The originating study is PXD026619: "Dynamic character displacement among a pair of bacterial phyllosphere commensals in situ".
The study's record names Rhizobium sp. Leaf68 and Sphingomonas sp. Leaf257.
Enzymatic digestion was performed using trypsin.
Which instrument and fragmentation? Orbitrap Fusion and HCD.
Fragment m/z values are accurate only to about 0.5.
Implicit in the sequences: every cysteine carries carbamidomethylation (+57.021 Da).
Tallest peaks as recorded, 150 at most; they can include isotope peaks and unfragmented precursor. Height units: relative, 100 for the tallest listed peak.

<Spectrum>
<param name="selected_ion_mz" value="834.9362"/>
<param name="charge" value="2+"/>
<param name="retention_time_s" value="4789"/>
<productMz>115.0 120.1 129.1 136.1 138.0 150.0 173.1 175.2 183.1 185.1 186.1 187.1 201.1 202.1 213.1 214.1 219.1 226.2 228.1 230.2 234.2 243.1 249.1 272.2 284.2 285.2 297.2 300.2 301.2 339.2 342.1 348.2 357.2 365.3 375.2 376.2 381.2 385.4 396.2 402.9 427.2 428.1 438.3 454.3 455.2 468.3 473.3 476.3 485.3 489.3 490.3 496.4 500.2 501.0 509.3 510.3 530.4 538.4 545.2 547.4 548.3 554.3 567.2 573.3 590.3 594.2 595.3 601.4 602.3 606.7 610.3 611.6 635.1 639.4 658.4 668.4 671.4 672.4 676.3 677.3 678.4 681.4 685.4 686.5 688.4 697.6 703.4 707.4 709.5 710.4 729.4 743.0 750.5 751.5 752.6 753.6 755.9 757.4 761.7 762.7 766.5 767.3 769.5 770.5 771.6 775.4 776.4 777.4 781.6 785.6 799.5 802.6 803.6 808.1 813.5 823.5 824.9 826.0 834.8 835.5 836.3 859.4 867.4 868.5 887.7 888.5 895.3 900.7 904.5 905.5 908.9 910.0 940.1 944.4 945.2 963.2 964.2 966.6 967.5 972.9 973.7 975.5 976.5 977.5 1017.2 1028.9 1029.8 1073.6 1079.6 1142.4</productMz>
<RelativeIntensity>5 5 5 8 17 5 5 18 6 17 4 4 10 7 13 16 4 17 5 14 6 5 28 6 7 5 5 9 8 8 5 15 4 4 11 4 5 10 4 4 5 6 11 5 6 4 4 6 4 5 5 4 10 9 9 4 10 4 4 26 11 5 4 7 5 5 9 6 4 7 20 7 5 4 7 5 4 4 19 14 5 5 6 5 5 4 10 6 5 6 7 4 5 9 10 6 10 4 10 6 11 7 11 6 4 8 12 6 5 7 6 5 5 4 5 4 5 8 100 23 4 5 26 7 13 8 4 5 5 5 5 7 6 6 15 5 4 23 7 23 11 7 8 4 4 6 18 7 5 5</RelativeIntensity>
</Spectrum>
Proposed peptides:
1. TM[Oxidation]VQNLVTGVTAGFSK | 0.99
Mods: oxidation on M2
Formula: C72H121N19O24S
Calculated monoisotopic mass: 1667.8553 Da
Error: +1.6 ppm
Matched intensity: 19%
Bond coverage: 13 of 15
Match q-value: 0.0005
Protein: Large ribosomal subunit protein uL6 (rplF, A0A147ITQ4)
Residues whose order the peaks leave open: T1-M2, S15-K16
Matched peaks:
120.1	Imm-F
129.1	y1-18
234.2	y2
249.1	b2
348.2	b3
381.2	y3
438.3	y4
476.3	b4
509.3	y5
573.3	b5-17
590.3	b5
610.3	y6
685.4	b6-18
703.4	b6
709.5	y7
766.5	y8
767.3	y8+i
826.0	precursor-18(2+)
867.4	y9
868.5	y9+i
966.6	y10
967.5	y10+i
1079.6	y11